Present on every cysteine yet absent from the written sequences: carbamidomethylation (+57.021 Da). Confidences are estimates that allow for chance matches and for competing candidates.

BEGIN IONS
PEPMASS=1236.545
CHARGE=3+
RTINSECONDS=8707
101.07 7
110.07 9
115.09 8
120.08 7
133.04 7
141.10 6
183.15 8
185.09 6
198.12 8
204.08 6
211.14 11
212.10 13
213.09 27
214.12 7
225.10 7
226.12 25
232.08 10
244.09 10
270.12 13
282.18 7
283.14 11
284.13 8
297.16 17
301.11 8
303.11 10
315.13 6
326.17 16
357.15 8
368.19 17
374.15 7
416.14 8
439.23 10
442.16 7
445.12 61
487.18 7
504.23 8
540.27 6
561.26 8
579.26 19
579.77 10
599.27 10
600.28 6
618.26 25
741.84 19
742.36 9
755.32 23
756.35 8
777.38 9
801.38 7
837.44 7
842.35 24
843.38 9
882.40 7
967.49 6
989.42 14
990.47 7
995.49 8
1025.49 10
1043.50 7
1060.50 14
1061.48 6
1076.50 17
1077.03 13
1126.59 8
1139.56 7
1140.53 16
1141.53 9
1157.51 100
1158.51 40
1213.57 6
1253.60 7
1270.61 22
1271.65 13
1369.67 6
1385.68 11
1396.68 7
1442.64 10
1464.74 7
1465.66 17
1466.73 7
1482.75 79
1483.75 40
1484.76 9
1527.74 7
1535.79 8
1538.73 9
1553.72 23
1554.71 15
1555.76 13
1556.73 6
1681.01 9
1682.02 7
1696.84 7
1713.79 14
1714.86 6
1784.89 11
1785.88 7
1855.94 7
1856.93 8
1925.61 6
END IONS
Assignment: MPVAEAPQVAGGQGDGGDGEEAEPEGMFKACEDSKR isolated at M+1 (outside chance)
Observed mass: 3706.613 Da (M+1 peak)
Peak annotations:
ion	m/z
b2^2	115.09
imm F	120.08
b2-H2O	211.14
y2	303.11
y4-H2O	487.18
b6	599.27
y6-NH3	777.38
y14^2	842.35
y31^3	1060.50
b23^2	1077.03
y9	1140.53
y9 13C	1141.53
y10-H2O	1253.60
b16	1465.66
b16 13C	1466.73

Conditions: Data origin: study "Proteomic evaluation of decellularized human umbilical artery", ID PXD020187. Sample: Homo sapiens. Experimental condition: material: umbilical artery; treatment: decellularized (CHAPS then SDS detergent). The sample was digested using trypsin. Instrument: LTQ; fragmentation: HCD. Fragment m/z values are accurate only to about 0.5.